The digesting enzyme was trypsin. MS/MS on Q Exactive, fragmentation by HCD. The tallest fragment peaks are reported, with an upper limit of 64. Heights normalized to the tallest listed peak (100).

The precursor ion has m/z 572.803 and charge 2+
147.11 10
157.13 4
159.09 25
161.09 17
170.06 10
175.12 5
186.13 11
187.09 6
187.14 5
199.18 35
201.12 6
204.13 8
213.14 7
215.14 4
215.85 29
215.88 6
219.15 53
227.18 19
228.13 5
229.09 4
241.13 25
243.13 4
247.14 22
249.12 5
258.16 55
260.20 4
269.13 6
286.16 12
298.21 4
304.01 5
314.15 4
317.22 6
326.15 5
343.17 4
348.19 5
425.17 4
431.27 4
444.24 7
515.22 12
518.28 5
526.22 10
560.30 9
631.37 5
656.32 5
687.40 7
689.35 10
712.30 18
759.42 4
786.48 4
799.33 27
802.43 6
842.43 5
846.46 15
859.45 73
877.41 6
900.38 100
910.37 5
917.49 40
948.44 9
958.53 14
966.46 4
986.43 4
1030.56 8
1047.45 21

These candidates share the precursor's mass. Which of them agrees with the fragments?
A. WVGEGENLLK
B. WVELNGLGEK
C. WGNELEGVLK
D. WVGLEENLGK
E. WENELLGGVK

Selected: D, WVGLEENLGK. b and y ions matched to peaks: 7 for A, 4 for B, 3 for C, 11 for D and 2 for E.

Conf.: 0.99
Interpreted peaks: 859.45 [y8]; 258.16 [a2]; 159.09 [immonium W]; 958.53 [y9]; 286.16 [b2]; 147.11 [y1]; 689.35 [y6]; 560.30 [y5]; 204.13 [y2]; 802.43 [y7]; 317.22 [y3]; 842.43 [y8-NH3]; 431.27 [y4]; 343.17 [b3]